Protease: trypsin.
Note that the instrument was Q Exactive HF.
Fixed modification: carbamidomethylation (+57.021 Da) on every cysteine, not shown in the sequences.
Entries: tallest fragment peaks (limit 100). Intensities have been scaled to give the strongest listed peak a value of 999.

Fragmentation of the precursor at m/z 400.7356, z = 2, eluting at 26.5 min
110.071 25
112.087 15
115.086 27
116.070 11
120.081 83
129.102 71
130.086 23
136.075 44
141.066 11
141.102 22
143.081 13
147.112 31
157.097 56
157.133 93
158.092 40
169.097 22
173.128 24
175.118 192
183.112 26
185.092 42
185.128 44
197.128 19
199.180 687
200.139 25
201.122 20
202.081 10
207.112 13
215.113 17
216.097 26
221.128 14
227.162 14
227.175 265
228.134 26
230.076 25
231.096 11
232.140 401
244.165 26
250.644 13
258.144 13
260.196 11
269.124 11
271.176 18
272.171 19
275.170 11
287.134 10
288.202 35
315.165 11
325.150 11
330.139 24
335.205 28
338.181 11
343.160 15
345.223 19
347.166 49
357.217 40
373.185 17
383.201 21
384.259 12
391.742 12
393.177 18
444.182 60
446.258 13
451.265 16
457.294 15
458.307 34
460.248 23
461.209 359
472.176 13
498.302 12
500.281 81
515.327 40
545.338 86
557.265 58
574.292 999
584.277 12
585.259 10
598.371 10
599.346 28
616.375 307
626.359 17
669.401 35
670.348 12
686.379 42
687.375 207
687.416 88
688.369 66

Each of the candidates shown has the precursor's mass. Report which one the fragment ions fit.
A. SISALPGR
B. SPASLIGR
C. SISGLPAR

Select B (SPASLIGR).

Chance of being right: 0.99
What each peak is: 232.140 -> y2 | 616.375 -> y6 | 175.118 -> y1 | 545.338 -> y5 | 157.097 -> a2 | 185.092 -> b2 | 158.092 -> y1-NH3 | 357.217 -> y7 2+ | 458.307 -> y4 | 599.346 -> y6-NH3 | 228.134 -> a3 | 345.223 -> y3 | 215.113 -> y2-NH3 | 343.160 -> b4 | 112.087 -> immonium R-NH3 | 325.150 -> b4-H2O | 315.165 -> a4 | 598.371 -> y6-H2O